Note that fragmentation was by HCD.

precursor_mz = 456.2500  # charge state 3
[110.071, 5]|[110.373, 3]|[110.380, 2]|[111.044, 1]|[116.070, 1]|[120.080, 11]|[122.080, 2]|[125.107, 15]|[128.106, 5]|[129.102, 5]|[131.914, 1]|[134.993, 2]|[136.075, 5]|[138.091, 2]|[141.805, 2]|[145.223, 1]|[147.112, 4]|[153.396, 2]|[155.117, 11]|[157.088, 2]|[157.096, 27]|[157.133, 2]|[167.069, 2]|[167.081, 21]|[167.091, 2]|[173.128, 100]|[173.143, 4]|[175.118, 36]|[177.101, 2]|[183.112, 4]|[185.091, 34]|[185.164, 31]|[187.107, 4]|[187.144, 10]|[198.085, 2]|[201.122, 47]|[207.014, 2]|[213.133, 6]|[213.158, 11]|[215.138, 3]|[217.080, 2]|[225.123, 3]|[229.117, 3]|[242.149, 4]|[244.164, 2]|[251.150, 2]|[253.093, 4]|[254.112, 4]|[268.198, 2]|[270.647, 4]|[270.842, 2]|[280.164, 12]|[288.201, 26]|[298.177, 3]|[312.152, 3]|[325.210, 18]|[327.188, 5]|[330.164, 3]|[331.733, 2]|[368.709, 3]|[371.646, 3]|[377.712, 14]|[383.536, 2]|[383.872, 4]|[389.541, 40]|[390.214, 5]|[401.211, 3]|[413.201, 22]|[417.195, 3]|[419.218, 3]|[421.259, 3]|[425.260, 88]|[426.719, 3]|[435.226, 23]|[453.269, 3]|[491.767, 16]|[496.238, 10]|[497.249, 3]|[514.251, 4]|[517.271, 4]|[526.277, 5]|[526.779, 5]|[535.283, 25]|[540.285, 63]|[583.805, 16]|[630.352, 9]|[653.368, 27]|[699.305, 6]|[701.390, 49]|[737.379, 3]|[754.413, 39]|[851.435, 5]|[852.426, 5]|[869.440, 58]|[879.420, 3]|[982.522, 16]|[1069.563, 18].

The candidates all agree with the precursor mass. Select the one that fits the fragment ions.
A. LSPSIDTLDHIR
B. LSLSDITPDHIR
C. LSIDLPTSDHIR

A, namely LSPSIDTLDHIR. Matched b and y ions: 19 for A, 8 for B and 8 for C.

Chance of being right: 90%
Peak annotations:
110.071 → imm H
157.096 → int(SP-28)
167.081 → int(SP-18)
173.128 → a2
175.118 → y1
183.112 → b2-18
185.091 → int(SP)
187.144 → int(TL-28)
201.122 → b2
213.133 → y3^2
215.138 → int(TL)
217.080 → int(DT)
229.117 → int(ID)
251.150 → int(HI)
253.093 → int(DH)
270.647 → y4^2
280.164 → b3-18
288.201 → y2
298.177 → b3
312.152 → int(IDT-18)
327.188 → y5^2
330.164 → int(IDT)
368.709 → y6-18^2
377.712 → y6^2
389.541 → y10^3
413.201 → int(PSID)
417.195 → int(SIDT)
425.260 → y3
435.226 → y7^2
491.767 → y8^2
514.251 → int(PSIDT)
526.277 → y9-18^2
526.779 → y9-18^2 13C
535.283 → y9^2
540.285 → y4
583.805 → y10^2
653.368 → y5
754.413 → y6
851.435 → y7-18
869.440 → y7
982.522 → y8
1069.563 → y9